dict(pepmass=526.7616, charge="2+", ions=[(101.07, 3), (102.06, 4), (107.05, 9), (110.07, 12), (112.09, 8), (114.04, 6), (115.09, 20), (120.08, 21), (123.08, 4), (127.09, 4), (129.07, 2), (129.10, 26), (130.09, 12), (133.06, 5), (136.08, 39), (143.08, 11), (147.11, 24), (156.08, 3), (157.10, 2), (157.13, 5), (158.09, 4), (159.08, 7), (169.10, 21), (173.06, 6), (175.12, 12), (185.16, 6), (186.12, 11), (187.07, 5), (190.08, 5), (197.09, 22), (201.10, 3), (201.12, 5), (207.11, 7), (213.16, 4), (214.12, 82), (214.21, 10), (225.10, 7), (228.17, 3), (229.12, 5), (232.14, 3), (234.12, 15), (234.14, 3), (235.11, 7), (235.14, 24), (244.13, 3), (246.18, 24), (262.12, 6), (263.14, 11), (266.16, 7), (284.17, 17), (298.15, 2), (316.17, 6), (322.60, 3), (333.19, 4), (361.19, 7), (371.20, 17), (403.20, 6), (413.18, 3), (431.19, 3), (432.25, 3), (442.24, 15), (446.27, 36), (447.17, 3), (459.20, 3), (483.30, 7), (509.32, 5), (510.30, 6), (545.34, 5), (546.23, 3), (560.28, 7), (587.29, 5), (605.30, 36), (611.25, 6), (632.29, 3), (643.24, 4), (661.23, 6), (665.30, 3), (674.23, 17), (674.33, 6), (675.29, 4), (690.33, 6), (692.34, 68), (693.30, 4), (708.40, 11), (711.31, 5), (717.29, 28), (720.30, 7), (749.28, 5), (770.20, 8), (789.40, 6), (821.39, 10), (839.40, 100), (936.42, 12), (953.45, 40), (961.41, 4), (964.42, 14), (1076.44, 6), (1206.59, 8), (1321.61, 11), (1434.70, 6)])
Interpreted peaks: 839.40 y7, 214.12 b2, 692.34 y6, 953.45 y8, 136.08 imm. Y, 605.30 y5, 129.10 y1-H2O, 147.11 y1, 197.09 b2-NH3, 120.08 imm. F, 284.17 y2, 371.20 y3, 234.12 internal NF-CO, 442.24 y4, 130.09 y1-NH3, 110.07 imm. H, 936.42 y8-NH3, 186.12 a2, 821.39 y7-H2O, 159.08 internal AS, 266.16 y2-H2O, 207.11 internal FS-CO, 225.10 internal SH, 361.19 b3, 235.11 internal FS, 262.12 internal NF, 674.33 y6-H2O, 587.29 y5-H2O, 459.20 internal YASH, 431.19 b4-NH3
Sequence: VNFSYASHK (prob. 0.99)
Calculated monoisotopic mass: 1051.5087 Da | Cleavages seen: 8 of 8 | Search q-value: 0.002 | Order not shown by the fragments: none

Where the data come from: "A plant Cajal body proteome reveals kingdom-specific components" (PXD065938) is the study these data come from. The sample under study is from Nicotiana benthamiana. The sample was digested using trypsin. Fragment m/z values are singly charged equivalents where a charge could be assigned, and as recorded otherwise.